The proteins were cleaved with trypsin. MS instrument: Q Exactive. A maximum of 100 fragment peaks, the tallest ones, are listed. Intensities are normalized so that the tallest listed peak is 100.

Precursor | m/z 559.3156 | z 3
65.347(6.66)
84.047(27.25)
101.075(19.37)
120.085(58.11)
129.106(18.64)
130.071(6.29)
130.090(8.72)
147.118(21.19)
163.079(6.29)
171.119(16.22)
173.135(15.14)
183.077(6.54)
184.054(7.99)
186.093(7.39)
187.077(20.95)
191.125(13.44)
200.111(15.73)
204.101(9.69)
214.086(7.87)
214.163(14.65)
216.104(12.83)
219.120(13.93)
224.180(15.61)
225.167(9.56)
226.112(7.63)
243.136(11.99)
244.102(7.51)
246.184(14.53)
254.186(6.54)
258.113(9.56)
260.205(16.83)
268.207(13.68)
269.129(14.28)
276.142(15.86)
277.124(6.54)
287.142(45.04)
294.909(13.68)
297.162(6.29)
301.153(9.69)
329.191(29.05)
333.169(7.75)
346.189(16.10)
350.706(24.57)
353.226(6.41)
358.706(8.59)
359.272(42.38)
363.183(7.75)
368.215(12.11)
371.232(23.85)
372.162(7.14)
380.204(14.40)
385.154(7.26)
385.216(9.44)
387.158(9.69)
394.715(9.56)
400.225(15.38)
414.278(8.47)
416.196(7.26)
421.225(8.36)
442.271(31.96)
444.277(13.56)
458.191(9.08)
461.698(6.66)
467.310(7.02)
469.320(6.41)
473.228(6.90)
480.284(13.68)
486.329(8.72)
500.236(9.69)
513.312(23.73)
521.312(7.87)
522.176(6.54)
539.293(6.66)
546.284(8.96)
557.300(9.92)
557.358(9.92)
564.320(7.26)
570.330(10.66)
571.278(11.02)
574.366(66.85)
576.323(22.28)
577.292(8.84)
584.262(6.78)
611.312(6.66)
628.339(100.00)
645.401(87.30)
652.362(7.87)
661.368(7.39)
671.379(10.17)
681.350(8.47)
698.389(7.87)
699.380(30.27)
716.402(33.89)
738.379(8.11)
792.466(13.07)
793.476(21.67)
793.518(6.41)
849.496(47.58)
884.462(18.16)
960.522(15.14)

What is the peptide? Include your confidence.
{"KLEAADAQGFASQLVK": "99%"}

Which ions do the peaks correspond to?
84.05 → immonium E-H2O
101.08 → immonium Q
120.09 → immonium F
129.11 → y1-H2O
130.09 → y1-NH3
147.12 → y1
224.18 → b2-H2O
225.17 → b2-NH3
246.18 → y2
258.11 → int AAD
269.13 → int ASQ-H2O
276.14 → int GFA
287.14 → int ASQ
329.19 → int SQL
353.23 → b3-H2O
359.27 → y3
371.23 → b3
372.16 → int DAQG
385.22 → int LEAA
387.16 → int EAAD
400.23 → int ASQL
414.28 → a4
442.27 → b4
469.32 → y4-H2O
480.28 → y9-H2O++
513.31 → b5
574.37 → y5
611.31 → b6-NH3
628.34 → b6
645.40 → y6
671.38 → a7
699.38 → b7
792.47 → y7
849.50 → y8
884.46 → b9
960.52 → y9-NH3

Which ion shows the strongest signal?
The signal at m/z 628.339 corresponds to b6, namely the first 6 residues (KLEAAD), charge 1+.

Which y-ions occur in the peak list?
y1, y2, y3, y5, y6, y7 and y8.

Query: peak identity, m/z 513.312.
You are looking at b5 at m/z 513.312, which corresponds to the first 5 residues (KLEAA), charge 1+.